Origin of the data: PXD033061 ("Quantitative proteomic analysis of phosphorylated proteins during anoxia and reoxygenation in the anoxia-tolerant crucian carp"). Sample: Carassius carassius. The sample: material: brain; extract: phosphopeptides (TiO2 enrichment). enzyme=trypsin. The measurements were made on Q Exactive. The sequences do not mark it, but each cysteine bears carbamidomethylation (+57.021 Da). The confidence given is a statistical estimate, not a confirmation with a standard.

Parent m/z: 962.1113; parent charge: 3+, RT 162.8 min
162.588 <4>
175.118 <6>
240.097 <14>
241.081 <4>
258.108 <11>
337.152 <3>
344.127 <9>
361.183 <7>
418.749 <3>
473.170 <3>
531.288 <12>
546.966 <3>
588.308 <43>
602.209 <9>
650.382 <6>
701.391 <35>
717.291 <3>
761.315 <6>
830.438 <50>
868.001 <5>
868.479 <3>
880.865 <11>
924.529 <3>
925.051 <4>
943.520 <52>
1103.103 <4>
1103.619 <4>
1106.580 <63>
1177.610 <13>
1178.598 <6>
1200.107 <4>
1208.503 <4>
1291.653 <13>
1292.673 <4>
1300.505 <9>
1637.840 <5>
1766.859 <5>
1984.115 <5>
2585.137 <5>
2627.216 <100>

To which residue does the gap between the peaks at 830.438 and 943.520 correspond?
The spacing of 113.082 matches leucine or isoleucine (L/I), whose residue mass is 113.084.

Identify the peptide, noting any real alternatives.
EQPMDEEMKEAFQNAYLELGGLGER (prob. 0.99)

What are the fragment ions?
175.118 -> y1; 240.097 -> b2-H2O; 241.081 -> b2-NH3; 258.108 -> b2; 337.152 -> b3-H2O; 344.127 -> internal PMD; 361.183 -> y3; 473.170 -> internal PMDE; 531.288 -> y5; 588.308 -> y6; 602.209 -> internal PMDEE; 701.391 -> y7; 830.438 -> y8; 880.865 -> b15-H2O²⁺; 943.520 -> y9; 1106.580 -> y10; 1177.610 -> y11; 1291.653 -> y12; 1300.505 -> b11-H2O; 1637.840 -> y15; 1766.859 -> y16; 2627.216 -> y23

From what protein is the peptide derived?
Sodium/potassium-transporting ATPase subunit alpha (LOC113060017, A0A6P6LIZ5, Carassius auratus), residues 528 to 552; the same sequence is also encoded elsewhere (other genes: 2).

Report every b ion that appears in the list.
b2.

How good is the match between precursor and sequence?
The mass error is +2.3 ppm, as the calculated m/z is 962.1091.

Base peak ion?
The signal at m/z 2627.216 corresponds to y23, namely the last 23 residues (PMDEEMKEAFQNAYLELGGLGER), charge 1+.